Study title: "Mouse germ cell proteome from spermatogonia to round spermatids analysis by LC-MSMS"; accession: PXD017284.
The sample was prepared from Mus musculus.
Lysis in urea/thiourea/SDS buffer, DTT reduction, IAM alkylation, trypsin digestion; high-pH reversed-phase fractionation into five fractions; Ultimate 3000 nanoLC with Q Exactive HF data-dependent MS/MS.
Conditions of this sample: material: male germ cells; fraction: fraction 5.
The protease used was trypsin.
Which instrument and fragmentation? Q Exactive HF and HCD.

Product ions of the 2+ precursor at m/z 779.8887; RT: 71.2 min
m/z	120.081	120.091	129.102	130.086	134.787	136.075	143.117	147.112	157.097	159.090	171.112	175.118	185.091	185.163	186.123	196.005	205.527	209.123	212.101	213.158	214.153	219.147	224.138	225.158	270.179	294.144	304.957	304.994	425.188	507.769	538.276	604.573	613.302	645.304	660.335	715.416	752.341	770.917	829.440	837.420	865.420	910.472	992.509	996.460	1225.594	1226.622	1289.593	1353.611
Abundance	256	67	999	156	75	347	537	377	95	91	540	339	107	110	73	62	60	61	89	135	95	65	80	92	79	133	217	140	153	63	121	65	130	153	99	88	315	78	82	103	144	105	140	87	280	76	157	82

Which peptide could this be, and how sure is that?
1. GLVPSMHLADIMM[Oxidation]K	0.90
2. GLVPSMHLADIM[Oxidation]MK	0.05

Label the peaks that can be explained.
129.10 y1-H2O
130.09 y1-NH3
143.12 a2
147.11 y1
171.11 b2
270.18 b3
294.14 y2
425.19 y3
538.28 y4
613.30 y11-CH4SO++
645.30 y11++
660.34 y6-CH4SO
837.42 y7
910.47 y8-CH4SO
1225.59 y11-CH4SO
1289.59 y11

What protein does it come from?
Protein RRP5 homolog (Pdcd11, Q6NS46), residues 478 to 491.

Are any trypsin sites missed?
No, none.

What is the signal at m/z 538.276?
The ion at m/z 538.276 is y4, corresponding to the last 4 residues (IMMK), charge 1+.